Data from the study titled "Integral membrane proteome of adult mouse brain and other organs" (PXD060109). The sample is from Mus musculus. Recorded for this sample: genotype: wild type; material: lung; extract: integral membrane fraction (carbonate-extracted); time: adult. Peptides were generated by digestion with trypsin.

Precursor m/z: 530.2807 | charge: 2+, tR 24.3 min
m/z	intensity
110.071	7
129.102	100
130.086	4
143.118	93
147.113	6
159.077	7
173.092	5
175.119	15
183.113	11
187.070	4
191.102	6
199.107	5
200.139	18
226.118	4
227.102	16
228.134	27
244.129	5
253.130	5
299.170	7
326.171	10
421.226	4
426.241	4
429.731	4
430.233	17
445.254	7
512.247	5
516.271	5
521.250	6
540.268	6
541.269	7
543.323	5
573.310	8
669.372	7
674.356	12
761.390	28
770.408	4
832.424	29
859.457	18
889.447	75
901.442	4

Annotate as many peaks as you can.
175.119: y1 +R
445.254: y4 +AAQ
573.310: y5 +Q
674.356: y6 +T
761.390: y7 +S
832.424: y8 +A
889.447: y9 +G
228.134: b2 +[Carbamidomethyl]-IG
299.170: b3 +A
143.118: a1
200.139: a2
159.077: internal AS

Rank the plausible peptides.
[Carbamidomethyl]-IGASTQAAQR
Match probability: 0.85
Other contenders: n/a